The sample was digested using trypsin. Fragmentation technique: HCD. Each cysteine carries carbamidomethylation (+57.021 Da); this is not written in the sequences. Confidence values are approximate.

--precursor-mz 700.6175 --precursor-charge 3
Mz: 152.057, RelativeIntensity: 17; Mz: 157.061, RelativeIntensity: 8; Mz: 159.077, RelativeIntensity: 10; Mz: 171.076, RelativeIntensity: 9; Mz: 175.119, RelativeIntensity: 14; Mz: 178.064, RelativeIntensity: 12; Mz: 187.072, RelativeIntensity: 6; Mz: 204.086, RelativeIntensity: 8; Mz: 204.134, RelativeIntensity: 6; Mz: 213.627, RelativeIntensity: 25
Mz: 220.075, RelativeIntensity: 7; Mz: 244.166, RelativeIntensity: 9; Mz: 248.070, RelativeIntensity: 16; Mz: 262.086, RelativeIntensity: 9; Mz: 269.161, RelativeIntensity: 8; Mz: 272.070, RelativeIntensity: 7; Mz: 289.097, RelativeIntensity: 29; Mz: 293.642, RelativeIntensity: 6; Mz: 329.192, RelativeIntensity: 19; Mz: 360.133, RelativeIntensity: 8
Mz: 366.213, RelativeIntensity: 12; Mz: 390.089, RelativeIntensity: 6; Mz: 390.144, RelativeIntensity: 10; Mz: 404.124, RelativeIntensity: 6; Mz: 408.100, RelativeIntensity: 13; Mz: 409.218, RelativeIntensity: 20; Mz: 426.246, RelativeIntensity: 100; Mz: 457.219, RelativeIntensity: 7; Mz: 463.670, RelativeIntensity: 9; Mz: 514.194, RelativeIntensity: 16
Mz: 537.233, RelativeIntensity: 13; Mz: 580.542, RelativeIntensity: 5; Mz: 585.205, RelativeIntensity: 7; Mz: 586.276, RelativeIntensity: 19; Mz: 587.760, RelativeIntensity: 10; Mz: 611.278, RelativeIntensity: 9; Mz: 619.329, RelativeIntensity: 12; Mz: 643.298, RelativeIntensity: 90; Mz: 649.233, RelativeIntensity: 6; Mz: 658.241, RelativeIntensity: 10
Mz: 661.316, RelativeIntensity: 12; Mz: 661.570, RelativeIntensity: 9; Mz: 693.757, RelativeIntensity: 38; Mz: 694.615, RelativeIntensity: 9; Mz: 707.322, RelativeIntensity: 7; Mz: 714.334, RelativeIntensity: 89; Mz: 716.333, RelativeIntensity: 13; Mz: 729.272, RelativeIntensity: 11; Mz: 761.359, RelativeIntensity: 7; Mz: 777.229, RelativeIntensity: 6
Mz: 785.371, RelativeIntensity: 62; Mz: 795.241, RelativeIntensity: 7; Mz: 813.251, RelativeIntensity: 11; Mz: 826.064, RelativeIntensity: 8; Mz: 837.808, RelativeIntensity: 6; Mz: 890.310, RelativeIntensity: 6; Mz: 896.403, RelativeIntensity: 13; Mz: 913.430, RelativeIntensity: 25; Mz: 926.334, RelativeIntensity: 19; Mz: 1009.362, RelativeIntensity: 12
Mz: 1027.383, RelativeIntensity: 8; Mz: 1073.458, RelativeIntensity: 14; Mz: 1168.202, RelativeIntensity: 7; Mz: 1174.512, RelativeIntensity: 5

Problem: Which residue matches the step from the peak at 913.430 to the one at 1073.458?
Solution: gap=160.028; residue=cysteine (C) with carbamidomethylation; residue mass=160.031

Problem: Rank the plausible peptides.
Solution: CSCSSSSGLTCQAAGCPPGR
Match confidence: secure

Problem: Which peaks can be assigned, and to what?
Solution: y1 175.12, y3 329.19, y4 426.25, y4^2 213.63, y5 586.28, y5^2 293.64, y6 643.30, y7 714.33, y8 785.37, y9 913.43, y9^2 457.22, y10 1073.46, y10^2 537.23, y11 1174.51, y11^2 587.76, y14^2 716.33, b2 248.07, b3 408.10, b8 813.25, b9 926.33, b10 1027.38, y4-NH3 409.22, y9-NH3 896.40, y14-H2O^2 707.32, b3-H2O 390.09, b8-H2O 795.24, b10-H2O 1009.36, a2 220.08, p-H2O^3 694.62, TC internal 262.09, CQ internal 289.10, CQA internal 360.13, TCQ internal 390.14